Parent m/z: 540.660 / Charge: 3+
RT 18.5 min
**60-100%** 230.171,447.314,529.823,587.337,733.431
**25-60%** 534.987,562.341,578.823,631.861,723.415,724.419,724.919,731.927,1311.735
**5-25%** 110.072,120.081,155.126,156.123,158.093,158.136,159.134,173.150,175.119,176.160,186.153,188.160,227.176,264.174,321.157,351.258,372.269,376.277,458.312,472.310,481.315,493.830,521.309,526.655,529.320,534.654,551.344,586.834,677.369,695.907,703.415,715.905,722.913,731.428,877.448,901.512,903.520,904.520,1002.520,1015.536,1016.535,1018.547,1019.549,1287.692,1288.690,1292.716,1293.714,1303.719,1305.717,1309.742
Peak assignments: y1 376.277 | y2 447.314 | y3 562.341 | y4 677.369 | y6 877.448 | b2(2+) 372.269 | b4(2+) 472.310 | b5(2+) 529.823 | b6(2+) 587.337 | y7-H2O 1015.536 | b5-NH3(2+) 521.309 | b6-NH3(2+) 578.823 | precursor-H2O(3+) 534.654 | precursor-NH3(3+) 534.987 | cleaved tag 230.171
Best hit: (tmt)-K(tmt)RAEDDAK(tmt) (highly likely, 90%)
Modifications: a TMT 6/10/11-plex tag on the N-terminus, a TMT 6/10/11-plex tag on K1 and a TMT 6/10/11-plex tag on K8
Formula: C61[13C]12H125N16[15N]3O21
Theoretical neutral mass: 1618.9611 Da
Share of listed intensity explained: 39%
Bonds covered: 5 of 7
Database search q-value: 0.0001
Protein: Troponin T, slow skeletal muscle (Tnnt1, O88346)
Precursor neutral mass: 1618.958 Da
Order not shown by the fragments: K1-R2, A3-E4

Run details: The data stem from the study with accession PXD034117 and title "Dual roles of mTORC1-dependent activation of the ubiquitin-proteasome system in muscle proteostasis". The biological source of the sample is Mus musculus. Recorded for this sample: material: skeletal muscle. The peptides result from digestion with trypsin. Spectra were acquired on Q Exactive HF.